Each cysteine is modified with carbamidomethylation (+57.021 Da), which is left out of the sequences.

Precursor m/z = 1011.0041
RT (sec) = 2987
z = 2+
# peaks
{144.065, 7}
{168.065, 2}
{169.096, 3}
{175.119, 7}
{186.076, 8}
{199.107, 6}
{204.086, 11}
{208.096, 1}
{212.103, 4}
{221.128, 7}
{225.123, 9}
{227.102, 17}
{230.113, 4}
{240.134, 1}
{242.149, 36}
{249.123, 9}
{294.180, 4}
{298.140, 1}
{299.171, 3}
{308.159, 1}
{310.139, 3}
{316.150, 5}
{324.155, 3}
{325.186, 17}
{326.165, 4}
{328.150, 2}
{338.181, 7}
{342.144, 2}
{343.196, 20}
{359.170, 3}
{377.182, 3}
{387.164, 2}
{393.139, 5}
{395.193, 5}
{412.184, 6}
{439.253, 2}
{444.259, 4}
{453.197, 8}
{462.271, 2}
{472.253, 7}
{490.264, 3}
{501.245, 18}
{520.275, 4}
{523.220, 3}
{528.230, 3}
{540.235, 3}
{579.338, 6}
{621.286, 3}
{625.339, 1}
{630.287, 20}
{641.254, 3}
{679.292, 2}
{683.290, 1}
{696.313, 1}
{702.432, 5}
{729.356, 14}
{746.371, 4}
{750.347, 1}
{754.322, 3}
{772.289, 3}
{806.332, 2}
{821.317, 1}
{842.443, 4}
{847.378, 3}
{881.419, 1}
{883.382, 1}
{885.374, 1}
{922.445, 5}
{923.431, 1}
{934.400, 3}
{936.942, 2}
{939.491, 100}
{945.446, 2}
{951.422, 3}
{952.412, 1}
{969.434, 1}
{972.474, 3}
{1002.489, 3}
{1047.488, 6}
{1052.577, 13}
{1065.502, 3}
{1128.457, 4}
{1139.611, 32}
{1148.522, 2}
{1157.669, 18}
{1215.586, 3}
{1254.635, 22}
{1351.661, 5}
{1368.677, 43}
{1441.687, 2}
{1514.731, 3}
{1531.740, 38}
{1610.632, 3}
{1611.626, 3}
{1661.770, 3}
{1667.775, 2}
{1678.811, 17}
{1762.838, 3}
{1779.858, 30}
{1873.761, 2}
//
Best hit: IQTFYNDSLPIVEYYR (near certain, 99%)
Modifications: none
Molecular formula: C95H137N21O28
Calculated mass: 2019.9942 Da
Cleavages seen: 14 of 15
Neutral mass: 2019.994 Da
Identified fragments:
175.12,y1
338.18,y2
501.25,y3
630.29,y4
729.36,y5
842.44,y6
939.49,y7
1052.58,y8
1139.61,y9
1254.64,y10
1368.68,y11
1531.74,y12
1678.81,y13
1779.86,y14
242.15,b2
343.20,b3
490.26,b4
969.43,b8
1351.66,y11-NH3
1661.77,y13-NH3
1762.84,y14-NH3
881.42,y14-H2O++
225.12,b2-NH3
325.19,b3-H2O
472.25,b4-H2O
750.35,b6-NH3
951.42,b8-H2O
462.27,a4
1002.49,parent-NH3++
212.10,internal QT-H2O
221.13,internal TF-CO
230.11,internal QT
249.12,internal TF
298.14,internal DSL-H2O
316.15,internal DSL
359.17,internal QTF-H2O
377.18,internal QTF
393.14,internal YND
412.18,internal TFY
439.25,internal PIVE

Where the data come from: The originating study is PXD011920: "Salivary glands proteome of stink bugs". Sample details: material: salivary glands (mature females); extract: soluble protein, trypsin digest. Protease: trypsin. The mass spectrometer was Q Exactive Plus.